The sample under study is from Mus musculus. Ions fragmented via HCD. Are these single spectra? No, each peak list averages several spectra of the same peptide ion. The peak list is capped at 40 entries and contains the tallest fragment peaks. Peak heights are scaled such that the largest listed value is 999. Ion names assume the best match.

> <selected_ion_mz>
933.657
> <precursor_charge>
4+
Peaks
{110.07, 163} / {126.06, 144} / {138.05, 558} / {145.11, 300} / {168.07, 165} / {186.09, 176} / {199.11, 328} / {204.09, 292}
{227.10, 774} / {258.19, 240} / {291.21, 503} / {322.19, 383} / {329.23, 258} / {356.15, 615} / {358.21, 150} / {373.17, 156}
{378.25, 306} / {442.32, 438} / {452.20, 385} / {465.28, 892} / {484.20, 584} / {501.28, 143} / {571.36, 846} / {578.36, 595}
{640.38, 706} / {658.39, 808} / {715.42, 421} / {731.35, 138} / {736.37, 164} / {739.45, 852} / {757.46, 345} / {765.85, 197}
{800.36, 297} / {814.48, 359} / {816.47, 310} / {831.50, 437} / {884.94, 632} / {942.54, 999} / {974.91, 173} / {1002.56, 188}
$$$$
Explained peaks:
291.21 → y1
378.25 → y2
465.28 → y3
578.36 → y4
715.42 → y5
358.21 → y5²⁺
816.47 → y6
731.35 → y12²⁺
258.19 → b1
329.23 → b2
442.32 → b3
571.36 → b4
658.39 → b5
757.46 → b6
814.48 → b7
942.54 → b8
765.85 → y13-H3PO4²⁺
974.91 → y17-H3PO4²⁺
640.38 → b5-H2O
739.45 → b6-H2O
186.09 → internal-GQ
199.11 → internal-PE-CO
227.10 → internal-PE
356.15 → internal-PEE
373.17 → internal-ESVG
484.20 → internal-QPEE
110.07 → imm H
145.11 → whole tag
Leading candidate: (+144.10)-IALESVGQPEEQMESGNC(+57.02)S(+79.97)GGDDDWTHLSSK(+144.10)
P(correct): 80%
Other possibilities: (+144.10)-IALESVGQPEEQMES(+79.97)GNC(+57.02)SGGDDDWTHLSSK(+144.10) 20%
The site of the modification is ambiguous.
Source protein: Sequestosome-1 (Sqstm1, Q64337)
Position in protein: 316-346